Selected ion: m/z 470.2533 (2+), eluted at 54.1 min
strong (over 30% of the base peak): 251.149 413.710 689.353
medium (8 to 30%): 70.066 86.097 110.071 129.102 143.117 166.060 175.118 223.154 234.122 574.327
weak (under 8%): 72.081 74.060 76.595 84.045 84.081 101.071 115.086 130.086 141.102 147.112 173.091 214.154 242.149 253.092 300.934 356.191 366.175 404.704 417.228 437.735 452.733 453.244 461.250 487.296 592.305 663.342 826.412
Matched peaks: 175.118: y1 +R, 487.296: y4 +ALQ, 574.327: y5 +S, 689.353: y6 +D, 826.412: y7 +H, 413.710: y7^2, 251.149: b2 +IH, 366.175: b3 +D, 404.704: y7-H2O^2, 223.154: a2, 461.250: parent-H2O^2, 214.154: int. LQ-CO, 242.149: int. LQ, 253.092: int. HD, 84.045: immonium Q-NH3, 86.097: immonium L/I, 101.071: immonium Q, 110.071: immonium H
Peptide: IHDSALQR (prob. 99%)
PTMs: none
Molecular formula: C39H66N14O13
Calculated mass: 938.4934 Da
Precursor error: -1.4 ppm
Share of listed intensity explained: 67%
Bond coverage: 5 of 7
Order not shown by the fragments: A5-Q7

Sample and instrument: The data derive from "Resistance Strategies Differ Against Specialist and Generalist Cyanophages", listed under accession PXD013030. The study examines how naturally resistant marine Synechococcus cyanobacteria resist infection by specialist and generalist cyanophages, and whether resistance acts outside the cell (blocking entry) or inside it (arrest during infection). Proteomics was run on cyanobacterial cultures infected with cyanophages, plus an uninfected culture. The sample: organism: Synechococcus; treatment: cyanophage infection. Enzyme used for proteolysis: trypsin. Tandem mass spectra were obtained on Q Exactive by means of HCD fragmentation.